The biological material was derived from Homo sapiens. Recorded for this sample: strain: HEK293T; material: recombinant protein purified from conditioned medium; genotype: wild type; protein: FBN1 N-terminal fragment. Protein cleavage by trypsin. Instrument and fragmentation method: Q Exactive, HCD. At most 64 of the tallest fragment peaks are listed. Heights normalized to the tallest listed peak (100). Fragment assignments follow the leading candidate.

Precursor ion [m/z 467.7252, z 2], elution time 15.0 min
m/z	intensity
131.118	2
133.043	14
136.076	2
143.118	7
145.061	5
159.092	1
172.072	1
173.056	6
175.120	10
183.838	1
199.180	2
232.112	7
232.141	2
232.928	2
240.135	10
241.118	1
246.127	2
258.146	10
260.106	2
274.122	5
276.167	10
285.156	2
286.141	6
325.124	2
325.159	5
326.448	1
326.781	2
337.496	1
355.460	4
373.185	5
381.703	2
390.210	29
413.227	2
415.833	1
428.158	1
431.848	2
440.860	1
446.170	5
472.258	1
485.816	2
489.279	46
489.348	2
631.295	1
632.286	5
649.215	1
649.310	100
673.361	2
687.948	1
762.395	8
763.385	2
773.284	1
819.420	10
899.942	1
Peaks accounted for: y1 = 175.120 | y2 = 276.167 | y3 = 390.210 | y4 = 489.279 | y5 = 649.310 | y5++ = 325.159 | y6 = 762.395 | y6++ = 381.703 | y7 = 819.420 | b2 = 173.056 | b3 = 286.141 | b4 = 446.170 | y3-NH3 = 373.185 | y5-H2O = 631.295 | y5-NH3 = 632.286 | b4-H2O = 428.158 | a2 = 145.061 | a3 = 258.146 | internal C(+57.02)V-CO = 232.112 | internal LC(+57.02)-CO = 246.127 | internal C(+57.02)V = 260.106 | internal LC(+57.02) = 274.122 | imm(C(cam)) = 133.043
Sequence: N(+0.98)GLC(+57.02)VNTR
Confidence: 99%
Modifications: deamidation on N1 and carbamidomethylation on C4 | Mass error: +2.2 ppm | Matched intensity: 82% | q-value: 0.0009 | Precursor neutral mass: 933.436 Da